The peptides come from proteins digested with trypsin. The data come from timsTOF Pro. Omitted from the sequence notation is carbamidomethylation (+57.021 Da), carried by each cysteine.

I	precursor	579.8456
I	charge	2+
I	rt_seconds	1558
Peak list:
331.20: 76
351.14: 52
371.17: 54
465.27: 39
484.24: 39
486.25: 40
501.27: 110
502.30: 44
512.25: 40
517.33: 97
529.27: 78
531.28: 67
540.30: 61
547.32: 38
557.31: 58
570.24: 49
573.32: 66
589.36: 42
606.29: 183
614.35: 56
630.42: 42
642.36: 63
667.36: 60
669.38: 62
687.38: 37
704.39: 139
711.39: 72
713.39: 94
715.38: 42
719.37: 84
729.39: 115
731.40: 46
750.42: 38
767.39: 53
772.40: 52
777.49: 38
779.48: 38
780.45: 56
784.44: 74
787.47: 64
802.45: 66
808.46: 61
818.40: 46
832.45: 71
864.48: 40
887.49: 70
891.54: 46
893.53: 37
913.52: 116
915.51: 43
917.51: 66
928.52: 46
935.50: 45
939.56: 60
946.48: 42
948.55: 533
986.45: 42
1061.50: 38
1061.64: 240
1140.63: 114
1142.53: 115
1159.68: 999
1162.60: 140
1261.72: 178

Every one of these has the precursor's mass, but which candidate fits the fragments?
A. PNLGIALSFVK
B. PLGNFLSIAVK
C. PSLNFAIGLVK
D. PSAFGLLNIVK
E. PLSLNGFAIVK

Candidate B: PLGNFLSIAVK.

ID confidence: high
Fragment matches: {"948.55": "y9", "1061.64": "y10", "913.52": "b9", "729.39": "b7", "517.33": "y5", "529.27": "b5", "711.39": "b7-H2O", "642.36": "b6", "891.54": "y8", "630.42": "y6", "512.25": "b5-NH3", "777.49": "y7"}